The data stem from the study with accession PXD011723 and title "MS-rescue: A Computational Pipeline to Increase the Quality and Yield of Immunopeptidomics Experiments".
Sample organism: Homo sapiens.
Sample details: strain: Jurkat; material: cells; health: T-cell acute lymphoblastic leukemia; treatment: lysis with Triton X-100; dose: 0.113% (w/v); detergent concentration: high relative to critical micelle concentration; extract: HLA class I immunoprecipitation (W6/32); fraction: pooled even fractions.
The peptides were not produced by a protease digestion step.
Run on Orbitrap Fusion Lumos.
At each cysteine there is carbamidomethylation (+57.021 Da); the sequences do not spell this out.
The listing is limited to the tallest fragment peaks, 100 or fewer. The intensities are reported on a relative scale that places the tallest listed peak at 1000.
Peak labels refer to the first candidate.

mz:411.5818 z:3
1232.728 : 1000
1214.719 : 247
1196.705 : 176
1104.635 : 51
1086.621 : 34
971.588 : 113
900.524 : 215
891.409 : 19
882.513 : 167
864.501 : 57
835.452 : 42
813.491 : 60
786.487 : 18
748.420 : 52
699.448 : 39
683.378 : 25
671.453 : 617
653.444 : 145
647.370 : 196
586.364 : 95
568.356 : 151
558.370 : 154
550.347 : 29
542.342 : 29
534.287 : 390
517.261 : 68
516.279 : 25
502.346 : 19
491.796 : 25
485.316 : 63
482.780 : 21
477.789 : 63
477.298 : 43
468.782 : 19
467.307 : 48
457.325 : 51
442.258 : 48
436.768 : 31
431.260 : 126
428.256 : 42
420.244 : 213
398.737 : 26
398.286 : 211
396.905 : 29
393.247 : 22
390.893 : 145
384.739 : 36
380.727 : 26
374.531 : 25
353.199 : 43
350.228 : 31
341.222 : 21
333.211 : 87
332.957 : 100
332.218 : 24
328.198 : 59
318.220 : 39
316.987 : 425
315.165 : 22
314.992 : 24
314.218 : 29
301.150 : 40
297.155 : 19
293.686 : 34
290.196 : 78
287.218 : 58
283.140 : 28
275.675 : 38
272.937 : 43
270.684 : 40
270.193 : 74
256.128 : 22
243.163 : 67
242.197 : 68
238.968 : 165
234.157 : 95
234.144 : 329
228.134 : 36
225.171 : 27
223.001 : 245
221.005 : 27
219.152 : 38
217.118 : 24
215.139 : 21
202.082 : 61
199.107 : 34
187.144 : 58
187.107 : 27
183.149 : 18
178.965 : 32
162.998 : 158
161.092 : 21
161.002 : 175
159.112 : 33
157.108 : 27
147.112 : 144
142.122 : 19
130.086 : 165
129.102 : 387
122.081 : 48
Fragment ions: 147.112 is y(1), 234.144 is y(2), 333.211 is y(3), 420.244 is y(4), 534.287 is y(5), 647.370 is y(6), 748.420 is y(7), 835.452 is y(8), 270.193 is b(2), 398.286 is b(3), 485.316 is b(4), 243.163 is b(4)++, 586.364 is b(5), 293.686 is b(5)++, 699.448 is b(6), 350.228 is b(6)++, 813.491 is b(7), 900.524 is b(8), 1086.621 is b(10), 129.102 is y(1)-H2O, 130.086 is y(1)-NH3, 217.118 is y(2)-NH3, 516.279 is y(5)-H2O, 517.261 is y(5)-NH3, 467.307 is b(4)-H2O, 234.157 is b(4)-H2O++, 568.356 is b(5)-H2O, 341.222 is b(6)-H2O++, 398.737 is b(7)-NH3++, 882.513 is b(8)-H2O, 242.197 is a(2), 457.325 is a(4), 558.370 is a(5), 671.453 is a(6), 1232.728 is p, 283.140 is int NSV-H2O, 297.155 is int LNS-H2O, 301.150 is int NSV, 315.165 is int LNS
First choice: RIKSTLNSVSK
P(correct): 99%
Modifications: none; Formula: C52H97N17O17; Matched intensity: 59%; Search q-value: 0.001; Taxon: Homo sapiens; Measured neutral mass: 1231.724 Da; Order not shown by the fragments: R1-I2